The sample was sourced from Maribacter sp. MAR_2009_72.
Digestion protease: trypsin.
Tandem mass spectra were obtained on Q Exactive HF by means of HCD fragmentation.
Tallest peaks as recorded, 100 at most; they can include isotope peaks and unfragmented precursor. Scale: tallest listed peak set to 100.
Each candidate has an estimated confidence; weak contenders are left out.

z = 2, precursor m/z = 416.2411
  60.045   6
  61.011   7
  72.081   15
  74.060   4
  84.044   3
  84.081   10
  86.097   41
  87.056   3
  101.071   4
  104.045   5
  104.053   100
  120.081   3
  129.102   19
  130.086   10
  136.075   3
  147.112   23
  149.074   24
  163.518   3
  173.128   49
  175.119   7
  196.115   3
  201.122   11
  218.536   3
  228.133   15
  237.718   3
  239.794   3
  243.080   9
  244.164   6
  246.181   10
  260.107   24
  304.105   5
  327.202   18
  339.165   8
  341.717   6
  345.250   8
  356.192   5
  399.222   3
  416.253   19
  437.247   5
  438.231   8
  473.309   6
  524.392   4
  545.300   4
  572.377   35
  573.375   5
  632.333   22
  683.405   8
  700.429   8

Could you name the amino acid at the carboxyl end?
The residue is lysine (K).

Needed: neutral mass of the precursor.
With 1.00728 as the proton mass, (m/z − 1.00728) × 2 = 830.468 Da.

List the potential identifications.
MQVQVVK (very high)

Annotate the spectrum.
147.11 y1
246.18 y2
345.25 y3
473.31 y4
572.38 y5
700.43 y6
260.11 b2
129.10 y1-18
130.09 y1-17
683.41 y6-17
243.08 b2-17
228.13 int QV
327.20 int VQV
356.19 int QVQ
72.08 imm V
84.04 imm Q-17
84.08 imm K-17
101.07 imm Q
104.05 imm M
573.38 y5 M+1